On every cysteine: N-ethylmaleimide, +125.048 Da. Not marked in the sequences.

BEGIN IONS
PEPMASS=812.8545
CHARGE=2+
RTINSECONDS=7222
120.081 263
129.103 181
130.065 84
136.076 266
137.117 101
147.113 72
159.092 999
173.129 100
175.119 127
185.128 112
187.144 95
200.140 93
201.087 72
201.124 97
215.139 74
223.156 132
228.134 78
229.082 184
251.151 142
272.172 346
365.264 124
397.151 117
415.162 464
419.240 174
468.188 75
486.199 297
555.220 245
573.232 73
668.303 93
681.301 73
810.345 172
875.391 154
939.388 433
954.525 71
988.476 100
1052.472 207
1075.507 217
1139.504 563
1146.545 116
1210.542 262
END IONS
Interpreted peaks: 120.081 F immonium | 159.092 W immonium | 173.129 int. SI-CO | 175.119 y(1)+ | 201.087 a(2)+ | 201.124 int. SI | 229.082 b(2)+ | 272.172 y(2)+ | 397.151 b(3)-H2O+ | 415.162 b(3)+ | 419.240 y(3)+ | 468.188 b(4)-H2O+ | 486.199 b(4)+ | 555.220 b(5)-H2O+ | 573.232 b(5)+ | 668.303 b(6)-H2O+ | 681.301 y(5)+ | 810.345 y(6)+ | 875.391 y(7)-CH4SO+ | 939.388 y(7)+ | 988.476 y(8)-CH4SO+ | 1052.472 y(8)+ | 1075.507 y(9)-CH4SO+ | 1139.504 y(9)+ | 1146.545 y(10)-CH4SO+ | 1210.542 y(10)+
Shortlist:
* [Acetyl]-ADWASIEEM[Oxidation]DFPR, probability 0.85
Modifications: acetylation on the N-terminus and oxidation on M9
Formula: C71H101N17O25S
Precursor error: +4.3 ppm
Explained intensity: 79%
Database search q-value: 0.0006
From protein: Eukaryotic translation initiation factor 3 subunit D-1 (eIF3d1, Q9VCK0)
Residues whose order the peaks leave open: A1-D2, M9-D10

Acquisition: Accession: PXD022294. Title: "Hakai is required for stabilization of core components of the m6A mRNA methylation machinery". Sampled organism(s): Drosophila melanogaster. Proteins were subjected to digestion with trypsin. Instrument = Q Exactive Plus; fragmentation = HCD.